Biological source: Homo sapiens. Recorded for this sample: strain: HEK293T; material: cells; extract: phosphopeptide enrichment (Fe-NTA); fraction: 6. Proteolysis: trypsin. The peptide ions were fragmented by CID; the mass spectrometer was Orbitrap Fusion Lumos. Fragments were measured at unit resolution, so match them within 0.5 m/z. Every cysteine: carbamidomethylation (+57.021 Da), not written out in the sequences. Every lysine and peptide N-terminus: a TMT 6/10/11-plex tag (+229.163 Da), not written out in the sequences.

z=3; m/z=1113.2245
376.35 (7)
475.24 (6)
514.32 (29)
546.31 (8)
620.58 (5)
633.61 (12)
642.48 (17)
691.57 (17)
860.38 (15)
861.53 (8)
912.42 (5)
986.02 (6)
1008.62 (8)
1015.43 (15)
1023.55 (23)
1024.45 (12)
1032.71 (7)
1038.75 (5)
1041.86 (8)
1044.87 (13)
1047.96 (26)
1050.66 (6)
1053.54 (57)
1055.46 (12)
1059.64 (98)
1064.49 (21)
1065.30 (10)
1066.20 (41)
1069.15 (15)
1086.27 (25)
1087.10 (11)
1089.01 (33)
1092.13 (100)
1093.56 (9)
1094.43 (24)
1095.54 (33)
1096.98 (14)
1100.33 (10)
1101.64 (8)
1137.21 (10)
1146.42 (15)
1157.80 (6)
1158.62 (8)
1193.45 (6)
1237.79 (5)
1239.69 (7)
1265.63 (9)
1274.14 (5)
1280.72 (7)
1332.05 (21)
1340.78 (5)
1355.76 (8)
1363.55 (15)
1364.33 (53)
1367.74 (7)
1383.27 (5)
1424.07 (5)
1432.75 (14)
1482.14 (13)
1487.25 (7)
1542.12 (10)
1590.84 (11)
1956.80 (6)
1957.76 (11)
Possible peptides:
1. GGTS[Phospho]PAKEDANQEM[Oxidation]SSVAYSNLAVK	strong
2. GGT[Phospho]SPAKEDANQEM[Oxidation]SSVAYSNLAVK	very weak
Modified residues: phosphorylation on S4 and oxidation on M14
Calculated mass: 3336.6517 Da
Mass error: -0.0 ppm
Backbone bonds with an ion: 12 of 24
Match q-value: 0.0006
Protein match: Cbp/p300-interacting transactivator 1 (CITED1, Q99966)
Location: 13-37
Taxon: Homo sapiens
Precursor neutral mass: 3336.652 Da
Stretches of unproven order: G1-E8, A10-E13, S20-L22
Interpreted peaks (best match): y1 376.35 | y2 475.24 | b4-H3PO4 514.32 | y3 546.31 | b8^2+ 633.61 | b9-H3PO4^2+ 642.48 | b9^2+ 691.57 | y6 860.38 | y6 isotope 861.53 | b13^2+ 912.42 | b14^2+ 986.02 | y7 1023.55 | y7 isotope 1024.45 | y18-H2O^2+ 1092.13 | y8 1094.43 | b18^2+ 1157.80 | y9 1193.45 | b19^2+ 1239.69 | b20-H2O^2+ 1274.14 | y10 1280.72 | y21^2+ or b9-H2O 1363.55 | y11 1367.74 | b23-H3PO4^2+ 1383.27 | b24-H3PO4^2+ 1432.75 | b24^2+ 1482.14 | y16 1956.80